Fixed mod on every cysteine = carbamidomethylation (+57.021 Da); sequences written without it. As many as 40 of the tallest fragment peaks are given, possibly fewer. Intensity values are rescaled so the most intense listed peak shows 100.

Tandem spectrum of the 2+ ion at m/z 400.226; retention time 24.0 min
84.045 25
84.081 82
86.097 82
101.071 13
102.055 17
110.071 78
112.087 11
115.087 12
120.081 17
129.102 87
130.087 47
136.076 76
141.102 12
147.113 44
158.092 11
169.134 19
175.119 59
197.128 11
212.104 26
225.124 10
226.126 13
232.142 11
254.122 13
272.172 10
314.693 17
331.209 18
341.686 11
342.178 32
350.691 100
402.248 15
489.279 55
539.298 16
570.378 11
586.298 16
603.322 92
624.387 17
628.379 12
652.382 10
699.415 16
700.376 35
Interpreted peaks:
- y7^2, 350.691
- y6, 603.322
- y1, 175.119
- y5, 489.279
- y7, 700.376
- y7-NH3^2, 342.178
- a2, 169.134
- y3, 331.209
- y6-NH3, 586.298
- y4, 402.248
- Imm-R-NH3, 112.087
- b2, 197.128
- y2, 232.142
- y7-H2O^2, 341.686
- y1-NH3, 158.092
Candidates:
#1 VPNSAVGR - very strong
Chemical formula: C33H58N12O11 | Calculated monoisotopic mass: 798.4348 Da | Protein's organism: Bombyx mori | Precursor neutral mass: 798.437 Da | Order taken from the database: none

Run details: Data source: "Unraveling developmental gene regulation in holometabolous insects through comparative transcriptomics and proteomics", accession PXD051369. The sample is from Bombyx mori. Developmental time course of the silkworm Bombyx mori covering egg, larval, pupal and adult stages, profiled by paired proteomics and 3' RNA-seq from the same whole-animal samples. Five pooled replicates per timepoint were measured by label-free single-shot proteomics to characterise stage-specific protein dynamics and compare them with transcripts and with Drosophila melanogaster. Recorded for this sample: material: whole animal; time: pupa, day 3 post-pupation; stage: pupa. Enzymatic digestion was performed using trypsin. For these measurements the instrument was Orbitrap Exploris 480 and fragmentation was done by HCD.